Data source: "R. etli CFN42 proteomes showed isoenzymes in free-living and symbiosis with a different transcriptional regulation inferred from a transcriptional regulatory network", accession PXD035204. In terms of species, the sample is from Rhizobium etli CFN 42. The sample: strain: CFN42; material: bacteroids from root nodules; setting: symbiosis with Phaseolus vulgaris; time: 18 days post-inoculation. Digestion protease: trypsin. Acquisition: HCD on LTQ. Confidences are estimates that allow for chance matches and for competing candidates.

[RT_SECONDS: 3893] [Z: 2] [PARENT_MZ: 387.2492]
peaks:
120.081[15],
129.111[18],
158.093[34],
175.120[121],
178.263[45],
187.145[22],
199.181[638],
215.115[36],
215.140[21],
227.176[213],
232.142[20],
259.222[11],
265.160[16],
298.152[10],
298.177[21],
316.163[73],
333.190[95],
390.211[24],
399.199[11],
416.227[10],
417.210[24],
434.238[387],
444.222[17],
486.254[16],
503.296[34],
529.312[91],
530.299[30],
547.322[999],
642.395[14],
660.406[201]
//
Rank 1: LLLTTGR [confident, 99%]
Cleavages seen: 6 of 6; Precursor neutral mass: 772.484 Da; Order taken from the database: none
Marked peaks:
158.093  y1-NH3
175.120  y1
187.145  int LT-CO
199.181  a2
215.115  y2-NH3
215.140  int LT
227.176  b2
232.142  y2
265.160  y5-H2O(2+)
316.163  y3-NH3
333.190  y3
416.227  y4-H2O
417.210  y4-NH3
434.238  y4
529.312  y5-H2O
530.299  y5-NH3
547.322  y5
642.395  y6-H2O
660.406  y6